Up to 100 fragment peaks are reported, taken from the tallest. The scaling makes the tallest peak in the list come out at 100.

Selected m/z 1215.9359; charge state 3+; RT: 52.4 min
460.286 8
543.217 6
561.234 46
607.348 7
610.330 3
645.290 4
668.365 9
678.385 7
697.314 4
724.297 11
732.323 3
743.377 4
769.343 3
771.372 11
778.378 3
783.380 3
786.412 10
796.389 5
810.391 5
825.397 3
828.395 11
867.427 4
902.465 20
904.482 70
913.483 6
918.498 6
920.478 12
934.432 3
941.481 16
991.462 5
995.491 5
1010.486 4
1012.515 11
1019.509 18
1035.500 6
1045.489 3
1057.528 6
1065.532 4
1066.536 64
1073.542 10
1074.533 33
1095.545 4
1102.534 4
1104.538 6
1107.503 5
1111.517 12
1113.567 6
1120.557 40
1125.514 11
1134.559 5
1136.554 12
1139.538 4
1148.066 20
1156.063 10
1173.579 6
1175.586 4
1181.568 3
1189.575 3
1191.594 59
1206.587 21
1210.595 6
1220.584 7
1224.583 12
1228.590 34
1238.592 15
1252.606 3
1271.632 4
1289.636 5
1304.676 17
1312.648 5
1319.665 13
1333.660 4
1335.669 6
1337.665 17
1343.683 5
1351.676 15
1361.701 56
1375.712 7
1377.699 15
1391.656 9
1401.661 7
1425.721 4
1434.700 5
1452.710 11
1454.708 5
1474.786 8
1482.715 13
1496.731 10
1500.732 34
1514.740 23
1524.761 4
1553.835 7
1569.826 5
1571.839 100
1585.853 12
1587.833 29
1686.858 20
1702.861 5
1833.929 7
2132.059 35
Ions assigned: 1571.839 y15 | 904.482 y8 | 1066.536 y21²⁺ | 1191.594 y11 | 1361.701 y13 | 561.234 int. PGGSFD | 1120.557 y10 | 2132.059 y21 | 1514.740 b15 | 1148.066 y22²⁺ | 1686.858 y16 | 1019.509 y9 | 1304.676 y12 | 1351.676 b14 | 1238.592 b13 | 1125.514 b12 | 786.412 y15²⁺ | 1496.731 b15-H2O | 460.286 y4 | 1474.786 y14 | 1553.835 y15-H2O | 607.348 y5 | 1833.929 y17 | 678.385 y6 | 1220.584 b13-H2O | 1057.528 y21-H2O²⁺ | 1173.579 y11-H2O | 1210.595 a13 | 1343.683 y13-H2O | 796.389 b9 | 1107.503 b12-H2O | 645.290 int. PEAFAE | 1102.534 y10-H2O | 1139.538 y22-NH3²⁺ | 1425.721 y27²⁺ | 1333.660 b14-H2O | 1010.486 b11 | 867.427 b10 | 778.378 b9-H2O | 610.330 b7
Candidates, best first:
* VAGDGPLGEAE(+14.02)DLLYPGGSFDPLGLATDPEAFAELK: 80%
* VAGDGPLGEAED(+14.02)LLYPGGSFDPLGLATDPEAFAELK: 10%
The fragments leave the site open.
Precursor neutral mass: 3644.786 Da

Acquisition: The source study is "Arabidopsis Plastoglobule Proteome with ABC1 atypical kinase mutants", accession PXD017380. The sample was obtained from Arabidopsis thaliana. Sample conditions: strain: Col-0; time: 2.5 weeks growth; medium: soil, 16 hour photoperiod. Digestion: trypsin. Mass spectrometer used: Q Exactive.